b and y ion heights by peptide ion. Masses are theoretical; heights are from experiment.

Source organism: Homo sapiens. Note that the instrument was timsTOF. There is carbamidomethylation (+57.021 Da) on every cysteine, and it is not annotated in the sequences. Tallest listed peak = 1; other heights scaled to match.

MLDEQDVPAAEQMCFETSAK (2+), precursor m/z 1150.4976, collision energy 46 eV
218.150 [0.252] y2,
406.230 [0.427] y4,
535.272 [0.126] y5,
617.260 [0.372] b5,
682.341 [0.212] y6,
732.287 [0.171] b6,
831.355 [1.000] b7,
842.371 [0.348] y7,
973.412 [0.212] y8,
999.445 [0.147] b9,
1070.482 [0.573] b10,
1101.470 [0.116] y9,
1199.525 [0.126] b11,
1230.513 [0.252] y10,
1301.550 [0.130] y11,
1327.583 [0.130] b12,
1469.640 [0.140] y13

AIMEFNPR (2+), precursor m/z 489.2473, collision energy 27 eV
386.215 [0.195] y3,
445.212 [0.238] b4,
533.283 [1.000] y4,
662.326 [0.621] y5,
793.366 [0.926] y6,
803.376 [0.262] b7,
906.450 [0.246] y7

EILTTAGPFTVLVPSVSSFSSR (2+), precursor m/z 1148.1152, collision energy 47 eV
262.151 [0.600] y2,
349.183 [0.744] y3,
356.218 [0.244] b3,
457.266 [0.825] b4,
629.350 [1.000] b6,
686.372 [0.156] b7,
953.469 [0.262] y9,
1052.537 [0.262] y10,
1130.609 [0.300] b11,
1243.693 [0.456] b12,
1342.762 [0.294] b13,
1365.737 [0.375] y13,
1609.858 [0.262] y15,
1666.880 [0.169] y16

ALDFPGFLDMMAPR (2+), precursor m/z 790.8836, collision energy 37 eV
272.172 [0.739] y2,
300.155 [0.558] b3,
343.209 [0.606] y3,
447.224 [0.327] b4,
474.249 [0.370] y4,
544.277 [0.545] b5,
601.298 [0.618] b6,
605.290 [0.624] y5,
720.317 [0.545] y6,
748.366 [0.236] b7,
833.401 [0.448] y7,
861.451 [0.630] b8,
976.477 [0.394] b9,
980.469 [0.394] y8,
1037.491 [0.521] y9,
1134.543 [1.000] y10,
1281.612 [0.418] y11,
1309.596 [0.345] b12,
1396.639 [0.249] y12

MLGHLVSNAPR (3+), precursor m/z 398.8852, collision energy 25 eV
272.172 [0.420] y2,
343.209 [0.181] y3,
439.212 [0.565] b4,
457.252 [0.152] y4,
544.284 [0.747] y5,
552.296 [0.442] b5,
643.352 [1.000] y6,
756.436 [0.471] y7

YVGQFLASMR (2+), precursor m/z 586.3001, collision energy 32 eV
263.139 [0.720] b2,
393.191 [0.147] y3,
464.229 [0.431] y4,
577.313 [0.241] y5,
724.381 [0.642] y6,
779.409 [0.220] b7,
852.440 [0.190] y7,
909.461 [1.000] y8,
1008.530 [0.289] y9

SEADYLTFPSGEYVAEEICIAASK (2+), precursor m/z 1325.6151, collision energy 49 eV
305.182 [0.790] y3,
566.209 [0.790] b5,
649.334 [0.731] y6,
679.293 [0.302] b6,
762.418 [0.361] y7,
780.341 [0.563] b7,
927.409 [1.000] b8,
1020.503 [0.412] y9,
1091.540 [0.790] y10,
1460.622 [0.277] b13